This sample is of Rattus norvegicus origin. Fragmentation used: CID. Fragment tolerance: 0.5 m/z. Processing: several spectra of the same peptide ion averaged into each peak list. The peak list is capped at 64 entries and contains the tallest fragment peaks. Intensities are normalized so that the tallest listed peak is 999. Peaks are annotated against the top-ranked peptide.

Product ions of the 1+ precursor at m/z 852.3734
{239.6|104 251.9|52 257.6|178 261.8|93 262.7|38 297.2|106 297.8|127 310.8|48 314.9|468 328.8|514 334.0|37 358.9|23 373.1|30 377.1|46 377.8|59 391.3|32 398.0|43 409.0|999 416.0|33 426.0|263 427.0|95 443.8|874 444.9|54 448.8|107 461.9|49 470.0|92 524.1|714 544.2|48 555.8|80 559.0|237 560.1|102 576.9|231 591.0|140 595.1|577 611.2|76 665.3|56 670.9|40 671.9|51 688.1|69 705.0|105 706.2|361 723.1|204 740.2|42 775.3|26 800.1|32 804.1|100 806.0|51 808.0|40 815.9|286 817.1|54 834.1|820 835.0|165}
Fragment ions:
* 261.8 = y2 +DK
* 409.0 = y3 +F
* 524.1 = y4 +D
* 595.1 = y5 +A
* 723.1 = y6 +Q
* 328.8 = b3 +[Acetyl]-SQA
* 443.8 = b4 +D
* 591.0 = b5 +F
* 706.2 = b6 +D
* 705.0 = y6-H2O
* 426.0 = b4-H2O
* 834.1 = precursor-H2O
* 427.0 = b4-H2O iso1
* 444.9 = b4 iso1
Possible sequences:
#1 [Acetyl]-SQADFDK (near certain, 99%)
Theoretical neutral mass: 851.3661 Da | Organism: Rattus norvegicus